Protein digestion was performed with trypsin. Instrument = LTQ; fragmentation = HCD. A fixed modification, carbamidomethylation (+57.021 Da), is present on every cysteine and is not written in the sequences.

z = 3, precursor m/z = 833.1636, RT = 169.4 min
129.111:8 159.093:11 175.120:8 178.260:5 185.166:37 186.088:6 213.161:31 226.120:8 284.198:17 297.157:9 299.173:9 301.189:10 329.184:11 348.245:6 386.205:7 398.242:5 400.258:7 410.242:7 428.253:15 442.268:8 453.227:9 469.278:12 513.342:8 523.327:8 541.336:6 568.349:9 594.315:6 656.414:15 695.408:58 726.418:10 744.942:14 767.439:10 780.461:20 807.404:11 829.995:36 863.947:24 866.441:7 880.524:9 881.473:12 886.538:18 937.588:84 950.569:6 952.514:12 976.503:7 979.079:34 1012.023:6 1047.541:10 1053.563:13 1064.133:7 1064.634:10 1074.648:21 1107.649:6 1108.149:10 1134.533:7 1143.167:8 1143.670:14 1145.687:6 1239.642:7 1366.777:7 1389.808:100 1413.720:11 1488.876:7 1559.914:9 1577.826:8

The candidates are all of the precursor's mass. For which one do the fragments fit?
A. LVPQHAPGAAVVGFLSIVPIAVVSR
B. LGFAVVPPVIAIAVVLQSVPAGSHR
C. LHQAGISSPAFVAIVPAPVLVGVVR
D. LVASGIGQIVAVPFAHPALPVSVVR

D

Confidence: 99%
Ion assignments: 1389.808 = y13; 937.588 = y9; 695.408 = y13^2; 185.166 = a2; 829.995 = y16^2; 979.079 = y19^2; 213.161 = b2; 1074.648 = y10; 780.461 = y15^2; 886.538 = y17^2; 284.198 = b3; 656.414 = y6; 428.253 = b5; 1143.670 = y23^2+i; 744.942 = y14^2; 329.184 = int(ASGI); 1064.634 = y21^2+i; 726.418 = b8; 1108.149 = y22^2+i; 299.173 = int(IGQ); 1559.914 = y15; 453.227 = int(PFAH); 175.120 = y1; 1143.167 = y23^2; 513.342 = a6; 523.327 = b6-H2O; 1488.876 = y14; 410.242 = b5-H2O; 1064.133 = y21^2; 400.258 = a5; 1107.649 = y22^2; 1145.687 = y11; 541.336 = b6; 186.088 = int(GQ); 950.569 = y18^2; 398.242 = int(GQIV)